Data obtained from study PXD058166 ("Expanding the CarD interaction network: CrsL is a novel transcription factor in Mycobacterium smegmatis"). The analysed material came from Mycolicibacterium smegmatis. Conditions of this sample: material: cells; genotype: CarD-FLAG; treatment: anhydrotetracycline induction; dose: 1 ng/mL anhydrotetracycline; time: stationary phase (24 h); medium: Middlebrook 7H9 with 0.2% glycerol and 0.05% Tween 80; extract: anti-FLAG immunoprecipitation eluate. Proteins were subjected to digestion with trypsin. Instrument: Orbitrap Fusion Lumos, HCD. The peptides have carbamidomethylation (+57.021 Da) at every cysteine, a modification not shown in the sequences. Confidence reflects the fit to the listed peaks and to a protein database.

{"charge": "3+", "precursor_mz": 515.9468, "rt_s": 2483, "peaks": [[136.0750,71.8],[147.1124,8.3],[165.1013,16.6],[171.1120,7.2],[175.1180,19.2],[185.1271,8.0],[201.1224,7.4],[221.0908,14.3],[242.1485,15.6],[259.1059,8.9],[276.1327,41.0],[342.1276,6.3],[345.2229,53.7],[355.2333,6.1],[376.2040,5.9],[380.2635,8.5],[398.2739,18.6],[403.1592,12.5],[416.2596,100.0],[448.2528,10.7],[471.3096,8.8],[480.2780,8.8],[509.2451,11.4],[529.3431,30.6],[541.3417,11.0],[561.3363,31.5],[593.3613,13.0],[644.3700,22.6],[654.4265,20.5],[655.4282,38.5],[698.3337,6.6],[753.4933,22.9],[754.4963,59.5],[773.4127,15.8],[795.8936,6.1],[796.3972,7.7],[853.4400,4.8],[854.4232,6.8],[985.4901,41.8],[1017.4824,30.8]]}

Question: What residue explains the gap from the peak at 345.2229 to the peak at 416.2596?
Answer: For a gap of 71.0367, the match is alanine (A), with residue mass 71.0371.

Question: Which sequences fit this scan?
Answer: YGVKIPDEDLAGLR, 0.99

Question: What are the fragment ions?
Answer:
175.1180: y1
345.2229: y3
416.2596: y4
529.3431: y5
644.3700: y6
985.4901: y9
221.0908: b2
448.2528: b4
561.3363: b5
773.4127: b7
1017.4824: b9
509.2451: b9 2+
171.1120: int. GL
185.1271: int. LA
242.1485: int. LAG
342.1276: int. PDE
355.2333: int. LAGL
398.2739: int. GVKI
136.0750: Imm-Y